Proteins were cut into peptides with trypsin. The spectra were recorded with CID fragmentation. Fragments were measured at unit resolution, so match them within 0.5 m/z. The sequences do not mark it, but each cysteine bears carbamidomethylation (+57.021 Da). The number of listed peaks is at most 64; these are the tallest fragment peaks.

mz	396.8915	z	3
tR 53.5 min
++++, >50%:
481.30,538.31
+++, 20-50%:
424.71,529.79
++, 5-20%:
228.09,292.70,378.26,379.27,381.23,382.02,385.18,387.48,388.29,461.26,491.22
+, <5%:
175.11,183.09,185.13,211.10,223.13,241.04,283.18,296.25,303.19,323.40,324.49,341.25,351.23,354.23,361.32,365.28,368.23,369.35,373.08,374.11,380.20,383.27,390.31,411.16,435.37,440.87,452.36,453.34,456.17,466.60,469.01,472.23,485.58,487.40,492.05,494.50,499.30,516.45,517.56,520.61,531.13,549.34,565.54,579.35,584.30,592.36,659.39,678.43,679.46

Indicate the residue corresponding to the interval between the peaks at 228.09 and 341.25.
A difference of 113.16 is observed; it matches leucine or isoleucine (L/I), residue mass 113.08.

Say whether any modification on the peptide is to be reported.
The answer is no.

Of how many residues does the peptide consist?
The peptide is 10 residues long.

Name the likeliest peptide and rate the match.
LNLSLTEDKR (very strong, 99%)

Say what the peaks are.
y2	303.19
y6++	381.23
y7++	424.71
y8++	481.30
y9++	538.31
b2	228.09
b3	341.25

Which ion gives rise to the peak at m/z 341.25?
The identity of the m/z 341.25 peak is b3: the first 3 residues (LNL), charge 1+.

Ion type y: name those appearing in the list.
y2, y6, y7, y8 and y9.

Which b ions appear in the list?
b2 and b3.

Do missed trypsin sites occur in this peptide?
Yes: after K9 (1 in all).